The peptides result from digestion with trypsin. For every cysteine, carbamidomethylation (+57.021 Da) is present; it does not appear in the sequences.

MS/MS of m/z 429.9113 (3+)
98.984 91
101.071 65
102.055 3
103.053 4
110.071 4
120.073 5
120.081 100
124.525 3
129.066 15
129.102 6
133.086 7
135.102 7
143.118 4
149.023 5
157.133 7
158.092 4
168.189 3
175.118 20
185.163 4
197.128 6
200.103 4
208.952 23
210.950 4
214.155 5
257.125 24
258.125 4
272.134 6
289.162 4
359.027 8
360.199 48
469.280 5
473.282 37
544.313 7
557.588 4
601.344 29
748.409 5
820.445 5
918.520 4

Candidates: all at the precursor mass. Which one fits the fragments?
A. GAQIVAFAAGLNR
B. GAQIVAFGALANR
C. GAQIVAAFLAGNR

B: GAQIVAFGALANR. Matched b and y ions by option: 8 for A, 11 for B and 7 for C.

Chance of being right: 0.99
Annotation: 120.081 [imm(F)], 101.071 [a2], 360.199 [y3], 473.282 [y4], 601.344 [y6], 257.125 [b3], 175.118 [y1], 129.066 [b2], 544.313 [y5], 272.134 [y2-NH3], 469.280 [b5], 748.409 [y7], 289.162 [y2], 158.092 [y1-NH3], 918.520 [y9], 200.103 [int(AQ)]